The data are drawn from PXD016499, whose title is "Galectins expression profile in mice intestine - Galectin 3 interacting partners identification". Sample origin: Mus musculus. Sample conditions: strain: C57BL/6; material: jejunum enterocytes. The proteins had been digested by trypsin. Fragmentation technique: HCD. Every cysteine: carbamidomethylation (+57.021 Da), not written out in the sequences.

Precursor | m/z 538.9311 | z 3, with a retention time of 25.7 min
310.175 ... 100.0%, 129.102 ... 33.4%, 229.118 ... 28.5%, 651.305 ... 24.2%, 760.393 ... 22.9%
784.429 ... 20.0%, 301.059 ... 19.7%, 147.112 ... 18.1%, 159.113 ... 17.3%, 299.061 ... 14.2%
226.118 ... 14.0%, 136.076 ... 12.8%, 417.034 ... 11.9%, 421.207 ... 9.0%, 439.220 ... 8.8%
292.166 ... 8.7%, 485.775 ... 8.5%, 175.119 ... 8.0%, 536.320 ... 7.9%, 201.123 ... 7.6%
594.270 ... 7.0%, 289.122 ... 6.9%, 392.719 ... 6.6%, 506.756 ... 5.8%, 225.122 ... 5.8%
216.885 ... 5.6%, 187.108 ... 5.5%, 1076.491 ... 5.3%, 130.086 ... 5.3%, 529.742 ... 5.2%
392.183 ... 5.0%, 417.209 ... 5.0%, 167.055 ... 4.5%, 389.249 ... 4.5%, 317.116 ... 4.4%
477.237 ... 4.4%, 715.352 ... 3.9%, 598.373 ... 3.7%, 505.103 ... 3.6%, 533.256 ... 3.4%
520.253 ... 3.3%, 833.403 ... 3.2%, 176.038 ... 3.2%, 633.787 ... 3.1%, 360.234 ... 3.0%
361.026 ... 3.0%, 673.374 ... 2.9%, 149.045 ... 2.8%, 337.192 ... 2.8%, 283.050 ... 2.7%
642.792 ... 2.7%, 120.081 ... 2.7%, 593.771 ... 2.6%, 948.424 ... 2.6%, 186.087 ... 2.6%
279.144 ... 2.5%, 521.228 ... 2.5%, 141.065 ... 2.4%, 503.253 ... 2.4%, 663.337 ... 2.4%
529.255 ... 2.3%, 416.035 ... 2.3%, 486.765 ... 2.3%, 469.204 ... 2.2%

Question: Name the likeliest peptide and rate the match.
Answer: ANKPQQDCHFTIR (prob. 0.99)

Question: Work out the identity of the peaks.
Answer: 175.119 (y1 +R), 389.249 (y3 +TI), 536.320 (y4 +F), 673.374 (y5 +H), 337.192 (y5++), 833.403 (y6 +C), 417.209 (y6++), 948.424 (y7 +D), 1076.491 (y8 +Q), 651.305 (y10++ +PQ), 715.352 (y11++ +K), 477.237 (y11+++), 186.087 (b2 +AN), 529.742 (y8-H2O++), 593.771 (y9-H2O++), 594.270 (y9-NH3++), 642.792 (y10-NH3++), 533.256 (precursor-NH3+++), 120.081 (imm F)